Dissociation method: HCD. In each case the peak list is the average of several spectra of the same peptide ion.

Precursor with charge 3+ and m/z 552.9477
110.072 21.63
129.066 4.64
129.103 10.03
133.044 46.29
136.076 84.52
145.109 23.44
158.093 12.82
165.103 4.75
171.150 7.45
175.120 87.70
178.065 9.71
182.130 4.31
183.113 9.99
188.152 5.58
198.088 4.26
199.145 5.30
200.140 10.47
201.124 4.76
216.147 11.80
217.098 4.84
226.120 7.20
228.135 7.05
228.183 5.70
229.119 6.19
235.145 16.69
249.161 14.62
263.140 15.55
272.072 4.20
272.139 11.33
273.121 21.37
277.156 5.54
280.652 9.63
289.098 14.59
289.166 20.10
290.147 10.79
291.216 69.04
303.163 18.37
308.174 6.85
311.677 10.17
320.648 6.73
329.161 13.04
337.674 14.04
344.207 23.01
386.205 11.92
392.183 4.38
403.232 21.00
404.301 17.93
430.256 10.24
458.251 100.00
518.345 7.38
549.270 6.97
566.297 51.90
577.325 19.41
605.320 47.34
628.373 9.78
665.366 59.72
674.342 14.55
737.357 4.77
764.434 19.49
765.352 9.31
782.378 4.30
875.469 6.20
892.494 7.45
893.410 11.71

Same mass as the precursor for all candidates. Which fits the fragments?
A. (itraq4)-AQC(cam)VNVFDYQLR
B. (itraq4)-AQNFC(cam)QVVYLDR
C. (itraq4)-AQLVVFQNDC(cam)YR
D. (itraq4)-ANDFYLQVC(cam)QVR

Option B, (itraq4)-AQNFC(cam)QVVYLDR. b and y ions that find a matching peak: 4 for A, 13 for B, 3 for C and 2 for D.

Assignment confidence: very strong, 99%
Annotation:
458.251,b3
175.120,y1
136.076,imm Y
665.366,y5
566.297,y4
605.320,b4
133.044,imm C(cam)
145.109,intact tag
344.207,b2
273.121,y2-NH3
403.232,y3
764.434,y6
577.325,a4
235.145,int VY-CO
263.140,int VY
249.161,int YL-CO
289.098,int C(cam)Q
158.093,y1-NH3
386.205,y3-NH3
216.147,b1
893.410,b6
272.139,y2-H2O
290.147,y2
200.140,int QV-CO
430.256,a3
765.352,b5
171.150,int VV-CO
892.494,y7
228.135,int QV
549.270,y4-NH3
875.469,y7-NH3
229.119,int LD
188.152,a1
277.156,int YL
199.145,int VV
737.357,a5
201.124,int LD-CO
392.183,int YLD